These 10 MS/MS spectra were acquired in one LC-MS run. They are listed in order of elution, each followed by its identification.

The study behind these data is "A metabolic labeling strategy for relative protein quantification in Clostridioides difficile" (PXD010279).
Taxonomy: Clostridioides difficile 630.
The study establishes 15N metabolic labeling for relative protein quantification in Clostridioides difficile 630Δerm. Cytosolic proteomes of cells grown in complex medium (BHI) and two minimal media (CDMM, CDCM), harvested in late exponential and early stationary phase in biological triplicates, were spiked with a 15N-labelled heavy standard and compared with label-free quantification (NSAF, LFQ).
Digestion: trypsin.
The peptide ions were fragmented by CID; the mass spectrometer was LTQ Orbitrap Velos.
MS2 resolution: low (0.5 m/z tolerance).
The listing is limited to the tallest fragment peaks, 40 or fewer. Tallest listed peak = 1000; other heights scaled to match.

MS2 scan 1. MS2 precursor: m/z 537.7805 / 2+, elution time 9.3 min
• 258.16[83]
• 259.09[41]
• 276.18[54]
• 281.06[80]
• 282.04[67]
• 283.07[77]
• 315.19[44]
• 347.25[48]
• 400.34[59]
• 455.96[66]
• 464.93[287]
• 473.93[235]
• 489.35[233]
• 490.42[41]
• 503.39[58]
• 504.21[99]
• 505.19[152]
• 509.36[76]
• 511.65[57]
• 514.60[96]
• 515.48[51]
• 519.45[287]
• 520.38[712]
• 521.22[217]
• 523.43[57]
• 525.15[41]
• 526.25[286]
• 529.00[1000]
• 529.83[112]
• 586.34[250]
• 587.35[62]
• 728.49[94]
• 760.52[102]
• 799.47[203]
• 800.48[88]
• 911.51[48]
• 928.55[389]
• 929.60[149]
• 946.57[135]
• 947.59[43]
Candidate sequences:
#1 KADRDAAAEK (confidence 99%)
Calculated monoisotopic mass: 1073.5465 Da
Mass error: -0.1 ppm
Share of listed intensity explained: 57%
Bond coverage: 6 of 9
Fragment assignments:
• 258.16[83] (y2-H2O)
• 259.09[41] (?)
• 276.18[54] (y2)
• 281.06[80] (?)
• 282.04[67] (?)
• 283.07[77] (?)
• 315.19[44] (b3)
• 347.25[48] (y3)
• 400.34[59] (y4-H2O)
• 455.96[66] (?)
• 464.93[287] (b9²⁺ or y9-H2O²⁺)
• 473.93[235] (y9²⁺)
• 489.35[233] (y5)
• 490.42[41] (y5 M+1)
• 503.39[58] (?)
• 504.21[99] (?)
• 505.19[152] (?)
• 509.36[76] (?)
• 511.65[57] (?)
• 514.60[96] (?)
• 515.48[51] (?)
• 519.45[287] (?)
• 520.38[712] (?)
• 521.22[217] (?)
• 523.43[57] (?)
• 525.15[41] (?)
• 526.25[286] (?)
• 529.00[1000] (parent-H2O²⁺)
• 529.83[112] (?)
• 586.34[250] (b5)
• 587.35[62] (?)
• 728.49[94] (b7)
• 760.52[102] (y7)
• 799.47[203] (b8)
• 800.48[88] (b8 M+1)
• 911.51[48] (b9-NH3)
• 928.55[389] (b9)
• 929.60[149] (b9 M+1)
• 946.57[135] (y9)
• 947.59[43] (y9 M+1)

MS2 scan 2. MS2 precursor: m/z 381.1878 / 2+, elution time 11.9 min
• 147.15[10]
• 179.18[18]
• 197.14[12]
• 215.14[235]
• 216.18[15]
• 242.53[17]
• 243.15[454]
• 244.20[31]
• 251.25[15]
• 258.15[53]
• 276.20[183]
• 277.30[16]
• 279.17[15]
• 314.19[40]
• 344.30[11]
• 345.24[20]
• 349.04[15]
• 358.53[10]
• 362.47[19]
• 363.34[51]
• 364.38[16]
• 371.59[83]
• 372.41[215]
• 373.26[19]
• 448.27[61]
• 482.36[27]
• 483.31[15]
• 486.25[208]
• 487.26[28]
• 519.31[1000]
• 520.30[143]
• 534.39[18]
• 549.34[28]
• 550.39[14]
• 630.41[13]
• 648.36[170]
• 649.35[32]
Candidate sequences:
#1 IEAGDEK (confidence 99%)
Calculated monoisotopic mass: 760.3603 Da
Mass error: +1.0 ppm
Share of listed intensity explained: 85%
Bond coverage: 4 of 6
Fragment assignments:
• 147.15[10] (?)
• 179.18[18] (?)
• 197.14[12] (?)
• 215.14[235] (a2)
• 216.18[15] (?)
• 242.53[17] (?)
• 243.15[454] (b2)
• 244.20[31] (?)
• 251.25[15] (?)
• 258.15[53] (y2-H2O)
• 276.20[183] (y2)
• 277.30[16] (?)
• 279.17[15] (?)
• 314.19[40] (b3)
• 344.30[11] (?)
• 345.24[20] (?)
• 349.04[15] (?)
• 358.53[10] (?)
• 362.47[19] (?)
• 363.34[51] (?)
• 364.38[16] (?)
• 371.59[83] (?)
• 372.41[215] (parent-H2O²⁺)
• 373.26[19] (?)
• 448.27[61] (y4)
• 482.36[27] (?)
• 483.31[15] (?)
• 486.25[208] (b5)
• 487.26[28] (b5 M+1)
• 519.31[1000] (y5)
• 520.30[143] (y5 M+1)
• 534.39[18] (?)
• 549.34[28] (?)
• 550.39[14] (?)
• 630.41[13] (?)
• 648.36[170] (y6)
• 649.35[32] (y6 M+1)

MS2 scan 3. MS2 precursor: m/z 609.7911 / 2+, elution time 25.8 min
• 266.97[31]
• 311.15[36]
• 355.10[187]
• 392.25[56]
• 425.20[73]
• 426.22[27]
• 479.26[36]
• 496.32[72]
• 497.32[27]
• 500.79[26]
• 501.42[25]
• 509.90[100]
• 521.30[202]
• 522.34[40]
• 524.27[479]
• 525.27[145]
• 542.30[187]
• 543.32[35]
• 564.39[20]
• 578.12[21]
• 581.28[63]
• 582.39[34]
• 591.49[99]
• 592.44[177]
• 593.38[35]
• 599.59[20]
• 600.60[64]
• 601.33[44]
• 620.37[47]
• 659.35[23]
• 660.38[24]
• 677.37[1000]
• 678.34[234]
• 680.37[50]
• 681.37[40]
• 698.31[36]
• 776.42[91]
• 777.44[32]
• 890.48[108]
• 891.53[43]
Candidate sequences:
#1 EAQNVGVENMK (confidence 99%)
Calculated monoisotopic mass: 1217.5710 Da
Mass error: -2.8 ppm
Share of listed intensity explained: 72%
Bond coverage: 7 of 10
Fragment assignments:
• 266.97[31] (?)
• 311.15[36] (b3-H2O)
• 355.10[187] (?)
• 392.25[56] (y3)
• 425.20[73] (b4-H2O)
• 426.22[27] (?)
• 479.26[36] (?)
• 496.32[72] (?)
• 497.32[27] (?)
• 500.79[26] (?)
• 501.42[25] (?)
• 509.90[100] (y9²⁺)
• 521.30[202] (y4)
• 522.34[40] (y4 M+1)
• 524.27[479] (b5-H2O)
• 525.27[145] (?)
• 542.30[187] (b5)
• 543.32[35] (b5 M+1)
• 564.39[20] (?)
• 578.12[21] (?)
• 581.28[63] (b6-H2O)
• 582.39[34] (?)
• 591.49[99] (?)
• 592.44[177] (?)
• 593.38[35] (?)
• 599.59[20] (?)
• 600.60[64] (?)
• 601.33[44] (?)
• 620.37[47] (y5)
• 659.35[23] (y6-H2O)
• 660.38[24] (y6-NH3)
• 677.37[1000] (y6)
• 678.34[234] (y6 M+1)
• 680.37[50] (b7-H2O)
• 681.37[40] (?)
• 698.31[36] (b7)
• 776.42[91] (y7)
• 777.44[32] (y7 M+1)
• 890.48[108] (y8)
• 891.53[43] (y8 M+1)

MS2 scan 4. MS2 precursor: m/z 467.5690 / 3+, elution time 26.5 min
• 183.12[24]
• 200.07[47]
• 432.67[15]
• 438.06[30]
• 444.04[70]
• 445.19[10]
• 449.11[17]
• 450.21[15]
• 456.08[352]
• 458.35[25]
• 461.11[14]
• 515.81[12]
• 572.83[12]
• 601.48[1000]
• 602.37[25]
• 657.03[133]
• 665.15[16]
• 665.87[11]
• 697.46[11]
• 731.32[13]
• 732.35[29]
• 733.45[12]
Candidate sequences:
#1 AQGNYAHVDNIAK (confidence 90%)
Calculated monoisotopic mass: 1399.6844 Da
Mass error: +0.5 ppm
Share of listed intensity explained: 60%
Bond coverage: 2 of 12
Fragment assignments:
• 183.12[24] (b2-NH3)
• 200.07[47] (b2)
• 432.67[15] (?)
• 438.06[30] (?)
• 444.04[70] (y12³⁺)
• 445.19[10] (?)
• 449.11[17] (?)
• 450.21[15] (?)
• 456.08[352] (?)
• 458.35[25] (?)
• 461.11[14] (?)
• 515.81[12] (?)
• 572.83[12] (?)
• 601.48[1000] (y11²⁺)
• 602.37[25] (?)
• 657.03[133] (?)
• 665.15[16] (?)
• 665.87[11] (?)
• 697.46[11] (?)
• 731.32[13] (?)
• 732.35[29] (?)
• 733.45[12] (?)

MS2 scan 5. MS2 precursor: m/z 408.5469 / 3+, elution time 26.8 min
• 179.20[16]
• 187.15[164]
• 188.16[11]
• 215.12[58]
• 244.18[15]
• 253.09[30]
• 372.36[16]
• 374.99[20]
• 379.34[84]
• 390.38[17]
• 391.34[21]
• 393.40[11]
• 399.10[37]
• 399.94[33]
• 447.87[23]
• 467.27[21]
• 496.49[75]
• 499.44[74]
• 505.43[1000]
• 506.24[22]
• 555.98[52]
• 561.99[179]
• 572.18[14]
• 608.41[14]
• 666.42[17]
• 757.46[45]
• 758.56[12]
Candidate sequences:
#1 TIDHPAEEIAK (confidence 90%)
Calculated monoisotopic mass: 1222.6194 Da
Mass error: -0.4 ppm
Share of listed intensity explained: 80%
Bond coverage: 3 of 10
Fragment assignments:
• 179.20[16] (?)
• 187.15[164] (a2)
• 188.16[11] (?)
• 215.12[58] (b2)
• 244.18[15] (?)
• 253.09[30] (?)
• 372.36[16] (?)
• 374.99[20] (y10³⁺)
• 379.34[84] (y7²⁺)
• 390.38[17] (?)
• 391.34[21] (?)
• 393.40[11] (?)
• 399.10[37] (?)
• 399.94[33] (?)
• 447.87[23] (?)
• 467.27[21] (b4)
• 496.49[75] (y9-H2O²⁺)
• 499.44[74] (?)
• 505.43[1000] (y9²⁺)
• 506.24[22] (?)
• 555.98[52] (?)
• 561.99[179] (y10²⁺)
• 572.18[14] (?)
• 608.41[14] (?)
• 666.42[17] (?)
• 757.46[45] (y7)
• 758.56[12] (y7 M+1)

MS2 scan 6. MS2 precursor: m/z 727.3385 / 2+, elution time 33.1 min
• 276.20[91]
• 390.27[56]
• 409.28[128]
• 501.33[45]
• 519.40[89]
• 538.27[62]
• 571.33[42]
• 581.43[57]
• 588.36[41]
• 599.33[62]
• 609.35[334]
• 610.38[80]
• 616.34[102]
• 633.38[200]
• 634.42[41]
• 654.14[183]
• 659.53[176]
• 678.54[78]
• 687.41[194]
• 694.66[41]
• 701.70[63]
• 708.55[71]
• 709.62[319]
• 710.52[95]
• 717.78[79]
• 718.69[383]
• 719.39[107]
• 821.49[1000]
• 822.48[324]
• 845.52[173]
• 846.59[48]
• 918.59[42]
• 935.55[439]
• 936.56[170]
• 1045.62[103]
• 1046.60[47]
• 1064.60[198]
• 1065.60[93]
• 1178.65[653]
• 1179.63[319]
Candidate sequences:
#1 FKNENPDAESFR (confidence 99%)
Calculated monoisotopic mass: 1452.6634 Da
Mass error: -0.6 ppm
Share of listed intensity explained: 78%
Bond coverage: 8 of 11
Fragment assignments:
• 276.20[91] (b2)
• 390.27[56] (b3)
• 409.28[128] (y3)
• 501.33[45] (b4-H2O)
• 519.40[89] (b4)
• 538.27[62] (y4)
• 571.33[42] (?)
• 581.43[57] (?)
• 588.36[41] (?)
• 599.33[62] (?)
• 609.35[334] (y5)
• 610.38[80] (y5 M+1)
• 616.34[102] (b5-NH3)
• 633.38[200] (b5)
• 634.42[41] (b5 M+1)
• 654.14[183] (y11²⁺)
• 659.53[176] (?)
• 678.54[78] (?)
• 687.41[194] (?)
• 694.66[41] (?)
• 701.70[63] (?)
• 708.55[71] (?)
• 709.62[319] (?)
• 710.52[95] (?)
• 717.78[79] (?)
• 718.69[383] (parent-H2O²⁺)
• 719.39[107] (?)
• 821.49[1000] (y7)
• 822.48[324] (y7 M+1)
• 845.52[173] (b7)
• 846.59[48] (b7 M+1)
• 918.59[42] (y8-NH3)
• 935.55[439] (y8)
• 936.56[170] (y8 M+1)
• 1045.62[103] (b9)
• 1046.60[47] (?)
• 1064.60[198] (y9)
• 1065.60[93] (y9 M+1)
• 1178.65[653] (y10)
• 1179.63[319] (y10 M+1)

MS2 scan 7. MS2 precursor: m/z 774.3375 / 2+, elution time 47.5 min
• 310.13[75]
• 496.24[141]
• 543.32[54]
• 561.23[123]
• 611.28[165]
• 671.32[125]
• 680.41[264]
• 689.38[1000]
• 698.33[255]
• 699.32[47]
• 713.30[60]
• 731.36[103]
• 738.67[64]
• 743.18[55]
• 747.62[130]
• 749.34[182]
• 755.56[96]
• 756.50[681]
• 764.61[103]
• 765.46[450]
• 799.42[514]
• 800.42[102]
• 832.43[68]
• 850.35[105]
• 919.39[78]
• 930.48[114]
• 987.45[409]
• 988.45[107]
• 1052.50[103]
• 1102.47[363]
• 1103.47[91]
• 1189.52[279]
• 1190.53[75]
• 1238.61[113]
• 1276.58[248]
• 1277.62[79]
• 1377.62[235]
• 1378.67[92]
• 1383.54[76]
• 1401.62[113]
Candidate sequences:
#1 AVTSSDGMTSDWYK (confidence 99%)
Calculated monoisotopic mass: 1546.6610 Da
Mass error: -0.3 ppm
Share of listed intensity explained: 83%
Bond coverage: 13 of 13
Fragment assignments:
• 310.13[75] (y2)
• 496.24[141] (y3)
• 543.32[54] (b6-H2O)
• 561.23[123] (b6)
• 611.28[165] (y4)
• 671.32[125] (?)
• 680.41[264] (y5-H2O or y12-H2O²⁺)
• 689.38[1000] (y12²⁺)
• 698.33[255] (y5)
• 699.32[47] (y5 M+1)
• 713.30[60] (?)
• 731.36[103] (b8-H2O)
• 738.67[64] (y13²⁺)
• 743.18[55] (?)
• 747.62[130] (?)
• 749.34[182] (b8)
• 755.56[96] (?)
• 756.50[681] (?)
• 764.61[103] (?)
• 765.46[450] (parent-H2O²⁺)
• 799.42[514] (y6)
• 800.42[102] (y6 M+1)
• 832.43[68] (b9-H2O)
• 850.35[105] (b9)
• 919.39[78] (b10-H2O)
• 930.48[114] (y7)
• 987.45[409] (y8)
• 988.45[107] (y8 M+1)
• 1052.50[103] (b11)
• 1102.47[363] (y9)
• 1103.47[91] (y9 M+1)
• 1189.52[279] (y10)
• 1190.53[75] (y10 M+1)
• 1238.61[113] (b12)
• 1276.58[248] (y11)
• 1277.62[79] (y11 M+1)
• 1377.62[235] (y12)
• 1378.67[92] (y12 M+1)
• 1383.54[76] (b13-H2O)
• 1401.62[113] (b13)

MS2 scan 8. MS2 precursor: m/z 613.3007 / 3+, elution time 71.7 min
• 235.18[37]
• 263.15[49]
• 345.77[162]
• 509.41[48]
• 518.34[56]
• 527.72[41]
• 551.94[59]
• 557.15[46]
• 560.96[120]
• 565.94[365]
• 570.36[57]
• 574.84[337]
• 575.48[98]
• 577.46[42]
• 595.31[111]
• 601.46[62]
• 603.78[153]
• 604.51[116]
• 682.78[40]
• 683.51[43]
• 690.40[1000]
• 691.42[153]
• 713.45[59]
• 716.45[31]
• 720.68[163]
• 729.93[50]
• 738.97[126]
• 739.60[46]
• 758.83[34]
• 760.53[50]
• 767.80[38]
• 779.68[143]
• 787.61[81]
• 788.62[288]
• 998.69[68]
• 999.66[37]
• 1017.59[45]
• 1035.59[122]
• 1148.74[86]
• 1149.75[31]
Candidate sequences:
#1 DFVSKELDTLPAEMDK (confidence 90%)
Calculated monoisotopic mass: 1836.8815 Da
Mass error: -0.7 ppm
Share of listed intensity explained: 64%
Bond coverage: 5 of 15
Fragment assignments:
• 235.18[37] (a2)
• 263.15[49] (b2)
• 345.77[162] (y6²⁺)
• 509.41[48] (b9-H2O²⁺)
• 518.34[56] (b9²⁺)
• 527.72[41] (?)
• 551.94[59] (?)
• 557.15[46] (?)
• 560.96[120] (?)
• 565.94[365] (b10-H2O²⁺)
• 570.36[57] (?)
• 574.84[337] (b10²⁺)
• 575.48[98] (?)
• 577.46[42] (b5)
• 595.31[111] (?)
• 601.46[62] (?)
• 603.78[153] (?)
• 604.51[116] (?)
• 682.78[40] (?)
• 683.51[43] (?)
• 690.40[1000] (y6)
• 691.42[153] (y6 M+1)
• 713.45[59] (?)
• 716.45[31] (?)
• 720.68[163] (?)
• 729.93[50] (y13-H2O²⁺)
• 738.97[126] (y13²⁺)
• 739.60[46] (?)
• 758.83[34] (?)
• 760.53[50] (?)
• 767.80[38] (?)
• 779.68[143] (?)
• 787.61[81] (?)
• 788.62[288] (y14²⁺)
• 998.69[68] (?)
• 999.66[37] (?)
• 1017.59[45] (b9-H2O)
• 1035.59[122] (b9)
• 1148.74[86] (b10)
• 1149.75[31] (b10 M+1)

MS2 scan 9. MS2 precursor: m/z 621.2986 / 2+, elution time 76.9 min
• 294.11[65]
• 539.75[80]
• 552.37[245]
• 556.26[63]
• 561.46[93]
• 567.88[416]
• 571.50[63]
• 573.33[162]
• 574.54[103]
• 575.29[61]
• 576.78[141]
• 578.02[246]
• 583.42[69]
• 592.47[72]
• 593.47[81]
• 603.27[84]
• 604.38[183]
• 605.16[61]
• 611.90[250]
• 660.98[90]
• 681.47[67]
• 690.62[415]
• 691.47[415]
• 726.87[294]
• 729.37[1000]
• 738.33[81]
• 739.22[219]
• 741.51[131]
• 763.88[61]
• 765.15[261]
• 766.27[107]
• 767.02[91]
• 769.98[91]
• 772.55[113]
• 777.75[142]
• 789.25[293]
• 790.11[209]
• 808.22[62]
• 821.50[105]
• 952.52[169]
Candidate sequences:
#1 IQTFAEMMSLA (confidence 90%)
Calculated monoisotopic mass: 1240.5832 Da
Mass error: -0.4 ppm
Share of listed intensity explained: 16%
Bond coverage: 4 of 10
Fragment assignments:
• 294.11[65] (?)
• 539.75[80] (?)
• 552.37[245] (y5)
• 556.26[63] (?)
• 561.46[93] (b5)
• 567.88[416] (?)
• 571.50[63] (?)
• 573.33[162] (?)
• 574.54[103] (?)
• 575.29[61] (?)
• 576.78[141] (?)
• 578.02[246] (?)
• 583.42[69] (?)
• 592.47[72] (?)
• 593.47[81] (?)
• 603.27[84] (?)
• 604.38[183] (?)
• 605.16[61] (?)
• 611.90[250] (?)
• 660.98[90] (?)
• 681.47[67] (y6)
• 690.62[415] (b6)
• 691.47[415] (?)
• 726.87[294] (?)
• 729.37[1000] (?)
• 738.33[81] (?)
• 739.22[219] (?)
• 741.51[131] (?)
• 763.88[61] (?)
• 765.15[261] (?)
• 766.27[107] (?)
• 767.02[91] (?)
• 769.98[91] (?)
• 772.55[113] (?)
• 777.75[142] (?)
• 789.25[293] (?)
• 790.11[209] (?)
• 808.22[62] (?)
• 821.50[105] (b7)
• 952.52[169] (b8)

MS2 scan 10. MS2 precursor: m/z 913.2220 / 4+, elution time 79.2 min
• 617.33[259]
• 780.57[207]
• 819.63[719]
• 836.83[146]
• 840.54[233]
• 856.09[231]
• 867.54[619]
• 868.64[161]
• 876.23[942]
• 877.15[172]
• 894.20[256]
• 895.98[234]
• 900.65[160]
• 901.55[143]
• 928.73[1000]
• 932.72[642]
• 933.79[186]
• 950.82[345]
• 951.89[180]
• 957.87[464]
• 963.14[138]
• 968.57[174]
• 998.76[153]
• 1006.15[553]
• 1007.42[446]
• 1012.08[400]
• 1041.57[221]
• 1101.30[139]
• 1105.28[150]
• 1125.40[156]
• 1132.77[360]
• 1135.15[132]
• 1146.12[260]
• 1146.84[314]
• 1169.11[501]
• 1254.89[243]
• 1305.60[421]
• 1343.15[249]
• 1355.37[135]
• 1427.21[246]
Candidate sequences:
#1 NSITNTLLALTDEGDEVLLPKPYWVSYPEMIK (confidence 90%)
Calculated monoisotopic mass: 3648.8637 Da
Mass error: -1.3 ppm
Share of listed intensity explained: 59%
Bond coverage: 11 of 31
Fragment assignments:
• 617.33[259] (y5)
• 780.57[207] (y6)
• 819.63[719] (y13²⁺)
• 836.83[146] (?)
• 840.54[233] (b8-NH3)
• 856.09[231] (?)
• 867.54[619] (y7)
• 868.64[161] (y7 M+1)
• 876.23[942] (y14²⁺)
• 877.15[172] (?)
• 894.20[256] (b17²⁺)
• 895.98[234] (?)
• 900.65[160] (a9)
• 901.55[143] (?)
• 928.73[1000] (b9)
• 932.72[642] (y15²⁺)
• 933.79[186] (?)
• 950.82[345] (b18²⁺)
• 951.89[180] (?)
• 957.87[464] (?)
• 963.14[138] (?)
• 968.57[174] (?)
• 998.76[153] (?)
• 1006.15[553] (?)
• 1007.42[446] (b19²⁺ or y26³⁺)
• 1012.08[400] (?)
• 1041.57[221] (b10)
• 1101.30[139] (?)
• 1105.28[150] (?)
• 1125.40[156] (?)
• 1132.77[360] (y19²⁺)
• 1135.15[132] (?)
• 1146.12[260] (?)
• 1146.84[314] (?)
• 1169.11[501] (?)
• 1254.89[243] (y21²⁺)
• 1305.60[421] (y22²⁺)
• 1343.15[249] (b24²⁺)
• 1355.37[135] (?)
• 1427.21[246] (?)